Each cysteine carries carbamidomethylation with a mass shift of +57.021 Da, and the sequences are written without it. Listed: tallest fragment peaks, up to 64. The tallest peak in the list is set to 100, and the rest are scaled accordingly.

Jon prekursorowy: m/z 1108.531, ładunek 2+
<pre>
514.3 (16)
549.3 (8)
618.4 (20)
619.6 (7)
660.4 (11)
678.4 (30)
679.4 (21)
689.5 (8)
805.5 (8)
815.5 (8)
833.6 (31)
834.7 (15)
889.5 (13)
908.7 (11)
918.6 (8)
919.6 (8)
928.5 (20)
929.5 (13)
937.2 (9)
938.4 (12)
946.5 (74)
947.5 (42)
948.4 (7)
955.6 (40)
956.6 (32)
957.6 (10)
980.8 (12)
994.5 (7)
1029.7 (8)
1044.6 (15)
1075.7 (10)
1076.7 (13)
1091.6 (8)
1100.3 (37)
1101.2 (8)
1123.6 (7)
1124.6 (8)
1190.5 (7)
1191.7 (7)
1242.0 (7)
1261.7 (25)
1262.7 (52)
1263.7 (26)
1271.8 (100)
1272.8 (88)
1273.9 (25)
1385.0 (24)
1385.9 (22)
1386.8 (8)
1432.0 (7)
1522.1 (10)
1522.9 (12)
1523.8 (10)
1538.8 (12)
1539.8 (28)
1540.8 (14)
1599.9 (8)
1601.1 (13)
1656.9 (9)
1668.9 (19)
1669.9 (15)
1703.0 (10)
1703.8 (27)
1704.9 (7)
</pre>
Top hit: ERIDNLVDAYSFDEVGAFR
Est. probability: 0.90
Modified residues: none
Elemental formula: C98H146N26O33
Intensity explained: 14%
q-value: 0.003
Protein match: Methylmalonyl-CoA carboxyltransferase (H641_04588, U1EZ43)
Ions assigned: 514.3 b(4), 549.3 y(5), 660.4 y(6)-H2O, 678.4 y(6), 938.4 b(8)-NH3, 955.6 b(8), 1190.5 y(10), 1261.7 y(11), 1538.8 b(13), 1703.0 y(15)

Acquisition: Source species: Cutibacterium granulosum DSM 20700. The digest was prepared with trypsin. Recorded with CID fragmentation (instrument: Orbitrap Fusion Lumos). Fragment tolerance: 0.5 m/z.